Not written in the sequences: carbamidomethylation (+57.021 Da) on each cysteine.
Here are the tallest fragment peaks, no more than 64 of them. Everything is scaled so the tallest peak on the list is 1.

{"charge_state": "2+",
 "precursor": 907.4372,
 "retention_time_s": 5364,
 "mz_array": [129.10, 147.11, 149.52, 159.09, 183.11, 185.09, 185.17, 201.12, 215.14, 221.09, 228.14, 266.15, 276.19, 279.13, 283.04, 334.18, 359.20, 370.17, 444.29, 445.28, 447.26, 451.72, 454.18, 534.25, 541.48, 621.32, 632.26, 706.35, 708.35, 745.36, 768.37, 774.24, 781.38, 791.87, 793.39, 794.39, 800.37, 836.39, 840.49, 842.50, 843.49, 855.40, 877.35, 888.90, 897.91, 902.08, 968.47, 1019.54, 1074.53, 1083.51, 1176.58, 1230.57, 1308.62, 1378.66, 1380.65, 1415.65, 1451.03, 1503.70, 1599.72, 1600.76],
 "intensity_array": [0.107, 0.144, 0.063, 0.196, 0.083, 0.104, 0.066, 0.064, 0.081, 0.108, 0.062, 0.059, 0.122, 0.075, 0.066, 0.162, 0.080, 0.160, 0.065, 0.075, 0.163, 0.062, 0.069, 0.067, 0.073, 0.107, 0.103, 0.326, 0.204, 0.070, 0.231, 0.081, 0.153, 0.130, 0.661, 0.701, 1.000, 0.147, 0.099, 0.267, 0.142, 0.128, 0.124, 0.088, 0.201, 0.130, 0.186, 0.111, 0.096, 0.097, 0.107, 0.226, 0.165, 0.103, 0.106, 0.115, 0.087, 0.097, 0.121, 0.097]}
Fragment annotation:
147.11,y1 +K
621.32,y5
708.35,y6 +S
855.40,y7 +M[+15.9949]
968.47,y8 +L
1083.51,y9 +D
1230.57,y10 +F
1415.65,y12 +GQ
1599.72,y14 +PS
800.37,y14^2+
215.14,b2 +IT
129.10,y1-H2O
768.37,y14-CH4SO^2+
791.87,y14-NH3^2+
370.17,int. PSGQ
632.26,int. PSGQFD
Best match: ITPSGQFDLM[+15.9949]SPTFEK
Confidence: high, 99%
Not ruled out: none close
Modifications: oxidation on M10
Formula: C81H124N18O27S
Organism: Saccharomyces cerevisiae
Residues the ladder does not order: I1-T2, P3-S4, G5-Q6, P12-E15

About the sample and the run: Derived from Saccharomyces cerevisiae. FLAG-tagged Xrn1 interactome affinity purified from yeast, separated by SDS-PAGE, in-gel trypsin digestion, LC-MS/MS on Q Exactive. Conditions of this sample: treatment: anti-FLAG pull-down (bait Xrn1-FLAG); extract: SDS-PAGE in-gel tryptic digest. The sample was digested using trypsin. The spectra come from Q Exactive, and fragmentation was by HCD.